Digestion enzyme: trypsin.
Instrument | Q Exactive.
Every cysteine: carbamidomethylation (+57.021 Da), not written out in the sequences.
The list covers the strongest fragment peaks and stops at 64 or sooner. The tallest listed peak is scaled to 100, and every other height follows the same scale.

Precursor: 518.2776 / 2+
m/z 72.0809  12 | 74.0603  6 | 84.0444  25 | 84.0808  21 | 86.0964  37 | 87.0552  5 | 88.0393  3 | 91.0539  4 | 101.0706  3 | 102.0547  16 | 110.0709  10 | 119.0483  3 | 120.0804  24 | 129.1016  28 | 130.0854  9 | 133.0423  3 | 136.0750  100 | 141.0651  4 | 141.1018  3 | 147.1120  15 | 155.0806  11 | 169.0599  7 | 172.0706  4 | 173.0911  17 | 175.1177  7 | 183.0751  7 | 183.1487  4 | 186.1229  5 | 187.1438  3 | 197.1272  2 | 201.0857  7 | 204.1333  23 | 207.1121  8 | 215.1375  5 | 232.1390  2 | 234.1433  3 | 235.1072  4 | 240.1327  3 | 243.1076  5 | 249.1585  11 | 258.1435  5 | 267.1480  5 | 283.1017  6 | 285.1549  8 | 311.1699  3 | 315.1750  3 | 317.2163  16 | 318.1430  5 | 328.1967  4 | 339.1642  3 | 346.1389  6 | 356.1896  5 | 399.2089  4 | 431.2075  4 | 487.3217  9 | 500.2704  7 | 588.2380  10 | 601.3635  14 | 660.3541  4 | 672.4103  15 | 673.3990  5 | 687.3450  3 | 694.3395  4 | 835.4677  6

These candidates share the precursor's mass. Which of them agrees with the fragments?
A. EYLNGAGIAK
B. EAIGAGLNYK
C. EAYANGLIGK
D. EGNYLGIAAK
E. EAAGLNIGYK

C, sequence EAYANGLIGK.

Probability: 99%
Fragment ions: 84.0444 [immonium E-H2O] | 84.0808 [immonium K-NH3] | 86.0964 [immonium L/I] | 87.0552 [immonium N] | 102.0547 [a1] | 129.1016 [y1-H2O] | 130.0854 [y1-NH3] | 136.0750 [immonium Y] | 147.1120 [y1] | 172.0706 [NG internal] | 173.0911 [a2] | 183.0751 [b2-H2O] | 186.1229 [y2-H2O] | 201.0857 [b2] | 204.1333 [y2] | 207.1121 [AY-CO internal] | 235.1072 [AY internal] | 243.1076 [ANG internal] | 285.1549 [NGL internal] | 317.2163 [y3] | 346.1389 [b3-H2O] | 356.1896 [ANGL internal] | 487.3217 [y5] | 588.2380 [b6-H2O] | 601.3635 [y6] | 835.4677 [y8]